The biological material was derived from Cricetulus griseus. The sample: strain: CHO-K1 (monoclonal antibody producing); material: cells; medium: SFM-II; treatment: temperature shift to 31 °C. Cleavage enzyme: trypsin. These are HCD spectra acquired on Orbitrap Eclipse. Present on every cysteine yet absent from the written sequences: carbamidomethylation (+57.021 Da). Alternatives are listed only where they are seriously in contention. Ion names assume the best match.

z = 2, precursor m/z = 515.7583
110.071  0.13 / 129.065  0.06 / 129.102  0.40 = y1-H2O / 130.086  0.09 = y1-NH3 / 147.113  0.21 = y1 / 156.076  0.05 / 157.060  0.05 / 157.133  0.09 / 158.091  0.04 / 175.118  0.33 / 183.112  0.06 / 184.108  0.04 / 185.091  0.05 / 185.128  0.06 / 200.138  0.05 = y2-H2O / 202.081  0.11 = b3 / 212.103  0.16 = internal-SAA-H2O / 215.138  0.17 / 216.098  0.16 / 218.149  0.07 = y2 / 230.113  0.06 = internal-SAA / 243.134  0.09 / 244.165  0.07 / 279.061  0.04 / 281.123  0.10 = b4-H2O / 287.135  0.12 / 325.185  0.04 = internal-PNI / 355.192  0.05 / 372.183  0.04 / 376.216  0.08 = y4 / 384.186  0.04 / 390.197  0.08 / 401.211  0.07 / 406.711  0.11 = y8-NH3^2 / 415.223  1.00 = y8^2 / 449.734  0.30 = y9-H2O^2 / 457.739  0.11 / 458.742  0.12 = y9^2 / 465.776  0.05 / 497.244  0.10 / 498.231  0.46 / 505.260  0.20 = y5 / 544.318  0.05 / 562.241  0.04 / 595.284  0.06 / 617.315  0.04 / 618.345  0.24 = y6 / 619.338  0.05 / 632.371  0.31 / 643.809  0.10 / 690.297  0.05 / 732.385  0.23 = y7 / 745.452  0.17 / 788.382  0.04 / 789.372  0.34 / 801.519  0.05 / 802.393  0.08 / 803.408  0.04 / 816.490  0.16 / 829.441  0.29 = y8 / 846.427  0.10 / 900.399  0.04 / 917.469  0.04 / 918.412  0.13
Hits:
* GGSPNIESAAK 0.99
Calculated mass: 1029.5091 Da
From protein: Guanine nucleotide-binding protein-like 3 (Gnl3, A0A9J7F2E1)
Order taken from the database: S8-A9